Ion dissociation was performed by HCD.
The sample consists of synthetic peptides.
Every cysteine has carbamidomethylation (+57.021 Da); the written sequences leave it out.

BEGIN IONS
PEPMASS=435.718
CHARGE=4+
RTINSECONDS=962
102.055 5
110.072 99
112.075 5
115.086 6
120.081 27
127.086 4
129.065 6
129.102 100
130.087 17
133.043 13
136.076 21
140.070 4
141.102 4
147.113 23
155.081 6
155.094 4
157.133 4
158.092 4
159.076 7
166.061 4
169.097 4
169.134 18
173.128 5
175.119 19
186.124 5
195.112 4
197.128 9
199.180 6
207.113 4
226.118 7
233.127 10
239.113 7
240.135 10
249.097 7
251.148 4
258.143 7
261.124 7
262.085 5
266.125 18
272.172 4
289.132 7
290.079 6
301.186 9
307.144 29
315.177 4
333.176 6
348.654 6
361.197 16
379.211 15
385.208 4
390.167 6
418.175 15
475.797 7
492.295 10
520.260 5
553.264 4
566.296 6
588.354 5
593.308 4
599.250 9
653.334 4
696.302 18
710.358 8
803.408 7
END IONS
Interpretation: HQLIHTGEKPYECK, confident, 99%
Modifications: only the fixed ones
Theoretical neutral mass: 1738.8461 Da
Backbone bonds with an ion: 8 of 13
Measured neutral mass: 1738.843 Da
Order taken from the database: H1-Q2, T6-K9, Y11-E12
Explained peaks: 147.113 -> y1; 307.144 -> y2; 599.250 -> y4; 696.302 -> y5; 348.654 -> y5 2+; 266.125 -> b2; 379.211 -> b3; 492.295 -> b4; 315.177 -> b5 2+; 129.102 -> y1-H2O; 130.087 -> y1-NH3; 289.132 -> y2-H2O; 418.175 -> y3-H2O; 249.097 -> b2-NH3; 361.197 -> b3-H2O; 385.208 -> b7-H2O 2+; 159.076 -> internal-TG; 233.127 -> internal-PY-CO; 239.113 -> internal-HT; 240.135 -> internal-EK-H2O; 251.148 -> internal-IH; 258.143 -> internal-EK; 261.124 -> internal-PY; 262.085 -> internal-EC-CO; 290.079 -> internal-EC; 390.167 -> internal-PYE; 102.055 -> immonium E; 110.072 -> immonium H; 133.043 -> immonium C(cam); 136.076 -> immonium Y